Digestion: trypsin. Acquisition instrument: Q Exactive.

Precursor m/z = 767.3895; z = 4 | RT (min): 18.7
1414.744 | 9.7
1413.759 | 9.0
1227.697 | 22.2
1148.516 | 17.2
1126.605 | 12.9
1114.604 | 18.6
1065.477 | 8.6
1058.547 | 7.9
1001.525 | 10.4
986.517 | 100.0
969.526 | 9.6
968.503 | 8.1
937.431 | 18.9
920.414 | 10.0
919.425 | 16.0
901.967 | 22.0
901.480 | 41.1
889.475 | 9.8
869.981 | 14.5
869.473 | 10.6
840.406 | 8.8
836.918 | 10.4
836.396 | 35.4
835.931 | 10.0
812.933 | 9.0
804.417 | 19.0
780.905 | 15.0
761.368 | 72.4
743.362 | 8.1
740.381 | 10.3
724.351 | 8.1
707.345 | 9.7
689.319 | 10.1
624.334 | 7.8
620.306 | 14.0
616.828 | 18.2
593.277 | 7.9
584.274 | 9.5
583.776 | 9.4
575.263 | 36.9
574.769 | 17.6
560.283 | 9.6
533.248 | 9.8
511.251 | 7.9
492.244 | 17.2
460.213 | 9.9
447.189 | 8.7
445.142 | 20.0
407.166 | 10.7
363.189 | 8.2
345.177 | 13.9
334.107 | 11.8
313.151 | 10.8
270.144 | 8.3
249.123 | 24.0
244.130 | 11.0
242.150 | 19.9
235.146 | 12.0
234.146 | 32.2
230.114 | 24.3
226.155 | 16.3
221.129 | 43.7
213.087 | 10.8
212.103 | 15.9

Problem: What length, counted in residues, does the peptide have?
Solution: A total of 27 residues.

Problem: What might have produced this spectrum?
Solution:
* FTDKQSETQTVLQM(ox)ADLKPKPATEESK: near certain

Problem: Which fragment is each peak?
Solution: 212.103 -> internal TQ-H2O; 221.129 -> a2; 226.155 -> internal KP; 230.114 -> internal TQ; 234.146 -> y2; 242.150 -> internal LQ; 244.130 -> internal DK; 249.123 -> b2; 270.144 -> internal PAT; 334.107 -> internal M(ox)AD; 345.177 -> y3-H2O; 363.189 -> y3; 447.189 -> internal M(ox)ADL; 460.213 -> b8-H2O++; 492.244 -> b4; 533.248 -> b9++; 574.769 -> b10-H2O++; 575.263 -> y5-H2O; 583.776 -> b10++; 584.274 -> b10++ iso1; 593.277 -> y5; 620.306 -> b5; 624.334 -> internal PKPATE; 689.319 -> b6-H2O; 707.345 -> b6; 743.362 -> y7-H2O; 761.368 -> y7; 780.905 -> y14++; 835.931 -> y15-H2O++; 869.473 -> y16-CH4SO++; 869.981 -> y16-CH4SO++ iso1; 889.475 -> y8; 901.480 -> y16++; 919.425 -> b8-H2O; 920.414 -> b16++; 937.431 -> b8; 968.503 -> y9-H2O; 969.526 -> y18-CH4SO++; 986.517 -> y9; 1001.525 -> y18++; 1065.477 -> b9; 1114.604 -> y10; 1148.516 -> b10-H2O; 1227.697 -> y11; 1413.759 -> y13

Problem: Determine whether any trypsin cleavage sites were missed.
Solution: 1, namely after K4.

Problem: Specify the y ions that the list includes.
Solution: y2, y3, y5, y7, y8, y9, y10, y11, y13, y14, y16 and y18.

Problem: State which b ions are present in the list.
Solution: b2, b4, b5, b6, b8, b9, b10 and b16.